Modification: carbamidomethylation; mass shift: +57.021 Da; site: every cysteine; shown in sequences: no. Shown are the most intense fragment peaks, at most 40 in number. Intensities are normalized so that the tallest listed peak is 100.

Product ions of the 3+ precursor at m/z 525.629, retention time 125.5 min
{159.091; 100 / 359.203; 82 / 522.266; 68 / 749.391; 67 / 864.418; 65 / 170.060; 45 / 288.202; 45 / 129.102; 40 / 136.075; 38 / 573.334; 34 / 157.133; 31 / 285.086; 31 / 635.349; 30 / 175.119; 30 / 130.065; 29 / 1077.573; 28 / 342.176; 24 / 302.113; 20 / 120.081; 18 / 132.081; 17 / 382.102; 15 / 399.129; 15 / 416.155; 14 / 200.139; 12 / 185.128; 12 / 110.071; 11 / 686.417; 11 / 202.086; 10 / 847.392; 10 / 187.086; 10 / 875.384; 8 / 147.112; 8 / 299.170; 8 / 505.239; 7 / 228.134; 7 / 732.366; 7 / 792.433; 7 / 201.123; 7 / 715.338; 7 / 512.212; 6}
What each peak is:
| m/z | ion |
|---|---|
| 175.119 | y1+ +R |
| 288.202 | y2+ +L |
| 573.334 | y5+ +GLD |
| 686.417 | y6+ +L |
| 1077.573 | y9+ +PMY |
| 185.128 | b2+ +AL |
| 299.170 | b3+ +N |
| 157.133 | a2+ |
| 136.075 | Imm-Y |
Candidates:
* ALNAKPMYLGLDLR (0.99)
Modified residues: none
Theoretical neutral mass: 1573.8650 Da
Explained intensity: 23%
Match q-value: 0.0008
Neutral mass: 1573.865 Da
Stretches of unproven order: A1-L2, A4-K5, P6-Y8, G10-D12

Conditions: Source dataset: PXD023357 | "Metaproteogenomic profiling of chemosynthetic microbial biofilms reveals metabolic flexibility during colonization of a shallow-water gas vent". Sample conditions: organism: microbial mat metagenome (Epsilon- and Gammaproteobacteria); material: filamentous microbial biofilm; setting: shallow-water marine gas vent, about 3 m depth; extract: total protein, Laemmli buffer and urea, in-gel trypsin digest; method: label-free nanoLC-MS/MS, C18, Q Exactive HF, data-dependent acquisition. Cleavage enzyme: trypsin.